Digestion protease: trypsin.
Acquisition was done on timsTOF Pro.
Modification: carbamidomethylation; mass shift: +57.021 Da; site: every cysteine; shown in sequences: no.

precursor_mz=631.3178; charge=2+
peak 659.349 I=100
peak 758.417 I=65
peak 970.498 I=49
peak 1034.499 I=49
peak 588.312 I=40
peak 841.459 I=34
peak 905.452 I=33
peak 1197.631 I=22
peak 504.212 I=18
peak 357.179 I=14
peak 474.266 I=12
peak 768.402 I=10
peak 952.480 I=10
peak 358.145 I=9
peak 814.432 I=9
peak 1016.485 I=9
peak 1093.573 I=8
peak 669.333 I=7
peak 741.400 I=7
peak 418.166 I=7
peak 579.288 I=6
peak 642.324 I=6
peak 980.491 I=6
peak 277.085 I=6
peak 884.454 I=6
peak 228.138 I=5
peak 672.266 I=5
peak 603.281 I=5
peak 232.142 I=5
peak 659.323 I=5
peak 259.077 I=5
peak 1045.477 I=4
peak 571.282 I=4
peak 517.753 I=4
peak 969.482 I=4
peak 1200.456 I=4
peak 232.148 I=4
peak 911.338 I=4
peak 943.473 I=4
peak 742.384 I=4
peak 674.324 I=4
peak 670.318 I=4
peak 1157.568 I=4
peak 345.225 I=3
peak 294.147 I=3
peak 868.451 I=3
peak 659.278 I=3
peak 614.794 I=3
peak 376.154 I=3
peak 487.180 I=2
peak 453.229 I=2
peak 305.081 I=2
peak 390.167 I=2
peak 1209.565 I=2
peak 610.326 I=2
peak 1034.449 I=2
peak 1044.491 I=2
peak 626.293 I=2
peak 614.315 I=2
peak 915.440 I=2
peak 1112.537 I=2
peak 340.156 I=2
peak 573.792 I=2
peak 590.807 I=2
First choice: NIEM[Oxidation]VANEIGR
Certainty: very high, 99%
PTMs: oxidation on M4 | Elemental formula: C51H88N16O19S | Matched intensity: 75% | Bonds covered: 8 of 10 | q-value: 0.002 | Order not shown by the fragments: N1-I2, G10-R11
Fragment assignments: 228.138 is b2 | 232.142 is y2 | 259.077 is int(EM[Oxidation]-H2O) | 277.085 is int(EM[Oxidation]) | 340.156 is b3-NH3 | 345.225 is y3 | 357.179 is b3 | 358.145 is int(EM[Oxidation]V-H2O) | 376.154 is int(EM[Oxidation]V) | 390.167 is int(IEM[Oxidation]) | 453.229 is y8²⁺ | 474.266 is y4 | 487.180 is b4-NH3 | 504.212 is b4 | 517.753 is y9²⁺ | 571.282 is y5-NH3 | 588.312 is y5 | 603.281 is b5 | 610.326 is b6-CH4SO | 642.324 is y6-NH3 | 659.349 is y6 | 674.324 is b6 | 741.400 is y7-NH3 | 758.417 is y7 | 841.459 is y8-CH4SO | 905.452 is y8 | 970.498 is y9-CH4SO | 1016.485 is y9-H2O | 1034.499 is y9